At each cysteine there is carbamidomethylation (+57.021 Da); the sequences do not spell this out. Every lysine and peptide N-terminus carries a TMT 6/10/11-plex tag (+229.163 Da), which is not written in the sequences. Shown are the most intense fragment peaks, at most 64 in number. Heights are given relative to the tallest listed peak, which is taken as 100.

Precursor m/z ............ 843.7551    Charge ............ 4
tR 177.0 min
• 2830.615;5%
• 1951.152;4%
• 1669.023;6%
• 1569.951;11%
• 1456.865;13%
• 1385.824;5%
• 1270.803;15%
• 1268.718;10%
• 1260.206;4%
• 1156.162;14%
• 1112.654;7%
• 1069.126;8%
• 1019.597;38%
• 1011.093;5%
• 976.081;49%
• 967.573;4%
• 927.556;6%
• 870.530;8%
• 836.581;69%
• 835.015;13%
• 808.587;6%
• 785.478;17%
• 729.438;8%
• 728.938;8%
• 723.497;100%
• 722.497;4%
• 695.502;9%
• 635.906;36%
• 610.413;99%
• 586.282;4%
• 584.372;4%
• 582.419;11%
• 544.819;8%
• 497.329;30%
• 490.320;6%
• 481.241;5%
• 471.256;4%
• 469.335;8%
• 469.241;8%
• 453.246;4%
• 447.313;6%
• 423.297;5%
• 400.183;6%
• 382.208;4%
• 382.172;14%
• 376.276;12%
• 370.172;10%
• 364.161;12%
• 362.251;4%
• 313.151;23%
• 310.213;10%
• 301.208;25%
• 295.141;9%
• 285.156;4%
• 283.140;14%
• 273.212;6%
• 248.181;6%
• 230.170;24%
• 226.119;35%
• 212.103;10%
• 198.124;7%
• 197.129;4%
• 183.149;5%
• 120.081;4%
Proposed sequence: APVIIIPQSSVSPNAVIADLGLIRVENK
Certainty: 99%
Mods: only the fixed ones | Formula: C147[13C]8H265N37[15N]2O43 | Mass error: -1.3 ppm | Explained intensity: 90% | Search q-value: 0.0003 | Taxon: Homo sapiens | Neutral mass: 3370.991 Da | Residues the ladder does not order: P2-V3, P7-Q8, L20-E26
Ions assigned:
• 2830.615;5% [n/a]
• 1951.152;4% [y16]
• 1669.023;6% [y13]
• 1569.951;11% [y12]
• 1456.865;13% [y11]
• 1385.824;5% [y10]
• 1270.803;15% [y9]
• 1268.718;10% [y22++]
• 1260.206;4% [y22-NH3++]
• 1156.162;14% [y20++]
• 1112.654;7% [y19++]
• 1069.126;8% [y18++]
• 1019.597;38% [y17++]
• 1011.093;5% [y17-NH3++]
• 976.081;49% [y16++]
• 967.573;4% [y16-NH3++]
• 927.556;6% [y15++]
• 870.530;8% [y14++]
• 836.581;69% [b6]
• 835.015;13% [y13++]
• 808.587;6% [a6]
• 785.478;17% [y12++]
• 729.438;8% [y11++ M+1]
• 728.938;8% [y11++]
• 723.497;100% [b5]
• 722.497;4% [n/a]
• 695.502;9% [a5]
• 635.906;36% [y9++]
• 610.413;99% [b4]
• 586.282;4% [PQSSVS internal]
• 584.372;4% [n/a]
• 582.419;11% [a4]
• 544.819;8% [n/a]
• 497.329;30% [b3]
• 490.320;6% [y2]
• 481.241;5% [n/a]
• 471.256;4% [n/a]
• 469.335;8% [a3]
• 469.241;8% [n/a]
• 453.246;4% [n/a]
• 447.313;6% [n/a]
• 423.297;5% [PVII internal]
• 400.183;6% [PQSS internal]
• 382.208;4% [PNAV internal]
• 382.172;14% [n/a]
• 376.276;12% [y1]
• 370.172;10% [SPNA internal]
• 364.161;12% [n/a]
• 362.251;4% [n/a]
• 313.151;23% [PQS internal]
• 310.213;10% [PVI internal]
• 301.208;25% [b1]
• 295.141;9% [PQS-H2O internal]
• 285.156;4% [NAV internal]
• 283.140;14% [PNA internal]
• 273.212;6% [a1]
• 248.181;6% [n/a]
• 230.170;24% [cleaved tag]
• 226.119;35% [PQ internal]
• 212.103;10% [PN internal]
• 198.124;7% [PQ-CO internal]
• 197.129;4% [PV internal]
• 183.149;5% [n/a]
• 120.081;4% [n/a]

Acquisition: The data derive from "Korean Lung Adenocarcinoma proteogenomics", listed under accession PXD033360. The sample comes from Homo sapiens. Conditions of this sample: material: lung tissue; clinical group: never-smoker lung adenocarcinoma without EGFR or ALK alteration; extract: tryptic peptides, high-pH reversed-phase fraction, global proteome; fraction: 22. The enzyme used for digestion was trypsin. Instrument: Q Exactive, HCD.